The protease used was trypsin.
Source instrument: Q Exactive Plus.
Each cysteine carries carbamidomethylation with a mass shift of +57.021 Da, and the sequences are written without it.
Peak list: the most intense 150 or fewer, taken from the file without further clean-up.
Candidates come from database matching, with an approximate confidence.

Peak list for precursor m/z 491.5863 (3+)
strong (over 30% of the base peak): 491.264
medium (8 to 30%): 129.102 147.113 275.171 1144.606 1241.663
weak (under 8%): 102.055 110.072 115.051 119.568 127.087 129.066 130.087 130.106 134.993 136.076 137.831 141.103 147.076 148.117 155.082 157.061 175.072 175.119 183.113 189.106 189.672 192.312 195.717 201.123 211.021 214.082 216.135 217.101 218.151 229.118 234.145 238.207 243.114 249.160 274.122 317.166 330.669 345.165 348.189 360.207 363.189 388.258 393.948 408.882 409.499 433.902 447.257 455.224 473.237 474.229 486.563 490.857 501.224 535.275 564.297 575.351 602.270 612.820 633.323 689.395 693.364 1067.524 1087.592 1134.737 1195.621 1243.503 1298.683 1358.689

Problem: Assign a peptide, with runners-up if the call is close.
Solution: SSGPGGQNVNKVNSK
P(correct): 99%
Runners-up: n/a

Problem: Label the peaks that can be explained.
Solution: 129.102: y1-H2O | 130.087: y1-NH3 | 130.106: y1-H2O isotope | 147.076: a2 | 147.113: y1 | 148.117: y1 isotope | 157.061: b2-H2O | 175.072: b2 | 214.082: b3-H2O | 216.135: y2-H2O | 234.145: y2 | 348.189: y3 | 447.257: y4 | 564.297: y11-NH3^2+ | 575.351: y5 | 612.820: y12-NH3^2+ | 689.395: y6 | 693.364: y14^2+ | 1087.592: y10 | 1144.606: y11 | 1241.663: y12 | 1298.683: y13

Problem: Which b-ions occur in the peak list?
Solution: b2.

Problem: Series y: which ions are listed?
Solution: y1, y2, y3, y4, y5, y6, y10, y11, y12, y13 and y14.

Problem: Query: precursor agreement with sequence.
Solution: The computed m/z is 491.5866; the error is therefore -0.6 ppm.